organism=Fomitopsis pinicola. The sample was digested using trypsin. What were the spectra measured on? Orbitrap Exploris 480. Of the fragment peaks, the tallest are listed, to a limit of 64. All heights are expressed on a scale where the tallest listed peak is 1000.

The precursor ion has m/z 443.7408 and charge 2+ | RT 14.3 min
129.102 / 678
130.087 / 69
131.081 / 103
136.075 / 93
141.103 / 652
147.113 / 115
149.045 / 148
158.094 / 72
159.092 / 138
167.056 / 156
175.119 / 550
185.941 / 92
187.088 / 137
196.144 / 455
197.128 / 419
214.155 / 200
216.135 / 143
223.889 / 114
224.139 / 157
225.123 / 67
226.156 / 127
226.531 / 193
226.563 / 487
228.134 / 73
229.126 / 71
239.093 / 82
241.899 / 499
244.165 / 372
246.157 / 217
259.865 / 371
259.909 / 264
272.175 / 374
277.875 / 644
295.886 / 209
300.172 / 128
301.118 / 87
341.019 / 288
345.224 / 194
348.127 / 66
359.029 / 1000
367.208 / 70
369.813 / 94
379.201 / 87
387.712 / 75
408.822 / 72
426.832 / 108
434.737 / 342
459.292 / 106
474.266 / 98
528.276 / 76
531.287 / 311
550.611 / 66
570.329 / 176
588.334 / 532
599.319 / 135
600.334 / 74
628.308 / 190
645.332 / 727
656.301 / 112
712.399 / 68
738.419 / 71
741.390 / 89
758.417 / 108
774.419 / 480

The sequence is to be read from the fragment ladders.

Taking the precursor at m/z 443.7408 with its charge of 2+, we get a neutral mass of 885.467 Da.

The y ladder begins at 19.018 (water plus a proton) and is read from the C-terminus:
y1 175.119: +156.101 = R
y2 246.157: +71.038 = A
y3 345.224: +99.067 = V
y4 474.266: +129.042 = E
y5 531.287: +57.021 = G
y6 645.332: +114.045 = N
y7 758.417: +113.085 = L/I
Remaining mass between the last y ion and MH+: 128.06 = Q

So the match is QLNGEVAR, and its mass works out to 885.467 Da. These steps cannot tell L from I.

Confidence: almost certain, 99%
Identified fragments: 158.094 -> y1-NH3; 175.119 -> y1; 214.155 -> a2; 224.139 -> b2-H2O; 225.123 -> b2-NH3; 229.126 -> y2-NH3; 246.157 -> y2; 345.224 -> y3; 434.737 -> prec-H2O++; 474.266 -> y4; 531.287 -> y5; 628.308 -> y6-NH3; 645.332 -> y6; 741.390 -> y7-NH3; 758.417 -> y7